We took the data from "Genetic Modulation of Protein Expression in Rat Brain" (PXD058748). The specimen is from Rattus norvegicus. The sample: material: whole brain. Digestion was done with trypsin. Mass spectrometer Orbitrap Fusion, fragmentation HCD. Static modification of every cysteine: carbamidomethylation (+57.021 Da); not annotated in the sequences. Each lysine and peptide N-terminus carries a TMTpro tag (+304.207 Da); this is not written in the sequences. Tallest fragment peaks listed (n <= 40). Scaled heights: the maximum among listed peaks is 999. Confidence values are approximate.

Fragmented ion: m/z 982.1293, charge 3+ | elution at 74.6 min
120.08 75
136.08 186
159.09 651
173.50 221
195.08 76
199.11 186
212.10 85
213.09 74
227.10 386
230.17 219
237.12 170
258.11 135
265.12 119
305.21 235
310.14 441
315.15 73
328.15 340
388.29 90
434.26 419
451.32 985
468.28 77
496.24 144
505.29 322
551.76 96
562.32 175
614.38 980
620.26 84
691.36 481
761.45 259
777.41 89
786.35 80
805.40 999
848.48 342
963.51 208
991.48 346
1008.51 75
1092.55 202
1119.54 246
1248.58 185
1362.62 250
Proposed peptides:
  EAGENWQENPETYEDSFYK, probability 0.99
Mods: only the fixed ones; Molecular formula: C119[13C]14H188N26[15N]4O45; Theoretical neutral mass: 2943.3696 Da; Intensity explained: 89%; Backbone bonds with an ion: 15 of 18; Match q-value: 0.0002; Protein: Voltage-dependent calcium channel subunit alpha-2/delta-1 (Cacna2d1, P54290); Organism: Rattus norvegicus; Measured neutral mass: 2943.366 Da; Stretches of unproven order: P10-Y13
Fragment matches: y1+ at 451.32, y2+ at 614.38, y3+ at 761.45, y4+ at 848.48, y5+ at 963.51, y6+ at 1092.55, b1+ at 434.26, b2+ at 505.29, b3+ at 562.32, b4+ at 691.36, b5+ at 805.40, b6+ at 991.48, b7+ at 1119.54, b8+ at 1248.58, b9+ at 1362.62, a5+ at 777.41, int. PE-CO at 199.11, int. NP at 212.10, int. PE at 227.10, int. TY-CO at 237.12, int. QE at 258.11, int. TY at 265.12, int. PET-H2O at 310.14, int. WQ at 315.15, int. PET at 328.15, int. PETYE at 620.26, imm(F) at 120.08, imm(Y) at 136.08, imm(W) at 159.09, whole tag at 305.21